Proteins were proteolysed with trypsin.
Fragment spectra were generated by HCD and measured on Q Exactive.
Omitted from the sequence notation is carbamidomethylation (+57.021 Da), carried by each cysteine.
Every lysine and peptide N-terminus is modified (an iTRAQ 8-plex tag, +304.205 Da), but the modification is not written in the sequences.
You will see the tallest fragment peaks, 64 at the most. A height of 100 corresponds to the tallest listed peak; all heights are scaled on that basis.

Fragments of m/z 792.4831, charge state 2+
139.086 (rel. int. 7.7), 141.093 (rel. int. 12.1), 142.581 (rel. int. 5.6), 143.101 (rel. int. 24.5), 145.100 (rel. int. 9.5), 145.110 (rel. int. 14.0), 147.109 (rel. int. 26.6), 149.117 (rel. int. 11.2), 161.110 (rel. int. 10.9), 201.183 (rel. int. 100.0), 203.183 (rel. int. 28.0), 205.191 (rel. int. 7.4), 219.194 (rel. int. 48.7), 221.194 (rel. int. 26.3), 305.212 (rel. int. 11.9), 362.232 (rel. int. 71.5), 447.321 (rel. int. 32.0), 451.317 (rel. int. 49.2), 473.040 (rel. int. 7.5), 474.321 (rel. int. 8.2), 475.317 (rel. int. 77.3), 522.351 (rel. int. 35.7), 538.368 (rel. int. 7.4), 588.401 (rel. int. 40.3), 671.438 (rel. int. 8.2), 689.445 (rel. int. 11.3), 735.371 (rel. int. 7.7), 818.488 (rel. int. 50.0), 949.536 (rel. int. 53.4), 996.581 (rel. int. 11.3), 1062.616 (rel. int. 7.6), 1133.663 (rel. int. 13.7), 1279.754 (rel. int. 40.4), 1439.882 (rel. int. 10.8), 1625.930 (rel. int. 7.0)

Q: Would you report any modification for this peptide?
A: The answer is no.

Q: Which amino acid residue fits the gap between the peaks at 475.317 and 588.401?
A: Between the peaks lies a gap of 113.084, matching leucine or isoleucine (L/I), for which the residue mass is 113.084.

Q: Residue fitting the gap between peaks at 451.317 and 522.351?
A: Measured gap 71.034 versus residue mass 71.037: a match to alanine (A).

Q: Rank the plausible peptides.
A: GLITEMIAK
Estimated confidence: high

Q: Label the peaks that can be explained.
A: 451.32 = y1, 522.35 = y2, 996.58 = y6, 362.23 = b1, 475.32 = b2, 588.40 = b3, 689.45 = b4, 818.49 = b5, 949.54 = b6, 1062.62 = b7, 1133.66 = b8, 671.44 = b4-H2O, 447.32 = a2, 305.21 = cleaved tag

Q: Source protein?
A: Uncharacterized protein (PCOR1329_LOCUS41944, A0ABN9TTR1, Prorocentrum cordatum), residues 464 to 472.